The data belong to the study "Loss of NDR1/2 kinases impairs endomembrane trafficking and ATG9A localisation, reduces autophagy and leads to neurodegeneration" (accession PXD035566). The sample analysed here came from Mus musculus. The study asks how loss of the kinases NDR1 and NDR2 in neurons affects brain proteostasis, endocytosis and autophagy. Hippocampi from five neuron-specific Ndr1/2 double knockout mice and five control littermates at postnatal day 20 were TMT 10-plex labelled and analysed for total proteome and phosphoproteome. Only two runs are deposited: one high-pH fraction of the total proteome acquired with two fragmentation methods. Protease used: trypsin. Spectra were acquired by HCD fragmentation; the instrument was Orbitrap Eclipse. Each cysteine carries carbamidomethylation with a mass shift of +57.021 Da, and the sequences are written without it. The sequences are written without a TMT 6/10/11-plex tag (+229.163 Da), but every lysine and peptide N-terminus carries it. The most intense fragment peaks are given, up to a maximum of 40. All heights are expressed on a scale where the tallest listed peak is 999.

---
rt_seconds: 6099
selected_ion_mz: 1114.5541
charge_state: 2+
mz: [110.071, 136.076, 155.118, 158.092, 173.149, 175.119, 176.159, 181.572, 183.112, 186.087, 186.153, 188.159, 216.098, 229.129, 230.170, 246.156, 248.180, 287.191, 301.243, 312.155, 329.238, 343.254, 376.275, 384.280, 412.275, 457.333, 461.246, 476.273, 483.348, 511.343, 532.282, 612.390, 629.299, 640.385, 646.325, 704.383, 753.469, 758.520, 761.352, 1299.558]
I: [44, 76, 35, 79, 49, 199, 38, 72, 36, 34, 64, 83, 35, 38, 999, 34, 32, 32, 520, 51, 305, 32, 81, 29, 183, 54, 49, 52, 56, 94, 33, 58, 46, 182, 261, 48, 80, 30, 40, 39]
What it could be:
  VM(ox)VELLGSYTEDNASQAR 99%
PTMs: oxidation on M2
Formula: C91[13C]4H155N24[15N]O34S
Explained intensity: 79%
Backbone bonds with an ion: 9 of 17
Protein: Eukaryotic translation initiation factor 3 subunit M (Eif3m, Q99JX4)
Species: Mus musculus
Peak annotations: Imm-Y (136.076), y1-NH3 (158.092), y1 (175.119), internal-NA (186.087), internal-SQ (216.098), y2-NH3 (229.129), intact tag (230.170), y2 (246.156), a1 (301.243), b1 (329.238), b2-CH4SO (412.275), y4 (461.246), b2 (476.273), b3-CH4SO (511.343), y5 (532.282), y6-NH3 (629.299), b4-CH4SO (640.385), y6 (646.325), b4 (704.383), b5-CH4SO (753.469), y7 (761.352)